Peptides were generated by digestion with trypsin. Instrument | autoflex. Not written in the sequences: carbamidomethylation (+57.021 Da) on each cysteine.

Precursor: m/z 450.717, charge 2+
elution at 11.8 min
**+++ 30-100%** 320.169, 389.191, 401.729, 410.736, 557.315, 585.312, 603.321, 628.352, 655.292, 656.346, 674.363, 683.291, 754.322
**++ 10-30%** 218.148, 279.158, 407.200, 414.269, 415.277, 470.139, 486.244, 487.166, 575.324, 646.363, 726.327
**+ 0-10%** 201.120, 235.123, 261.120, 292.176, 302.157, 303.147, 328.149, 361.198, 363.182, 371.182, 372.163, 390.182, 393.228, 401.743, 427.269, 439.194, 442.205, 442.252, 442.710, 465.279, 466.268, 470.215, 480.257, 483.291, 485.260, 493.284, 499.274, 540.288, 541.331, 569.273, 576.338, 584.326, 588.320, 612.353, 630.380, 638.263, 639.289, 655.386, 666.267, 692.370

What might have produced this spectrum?
RYS[+79.9663]PVAK 99%

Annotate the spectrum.
* 201.120 = y2-17
* 218.148 = y2
* 292.176 = a2
* 302.157 = b2-18
* 320.169 = b2
* 389.191 = b3-98
* 401.729 = precursor-98^2
* 414.269 = y4
* 442.205 = precursor-17^2
* 442.710 = precursor-17^2 isotope
* 470.139 = b3-17
* 483.291 = y5-98
* 486.244 = b4-98
* 487.166 = b3
* 585.312 = b5-98
* 655.292 = a5
* 656.346 = b6-98
* 683.291 = b5
* 726.327 = a6
* 754.322 = b6

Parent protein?
Disks large homolog 4 (DLG4, P78352), residues 293 to 299.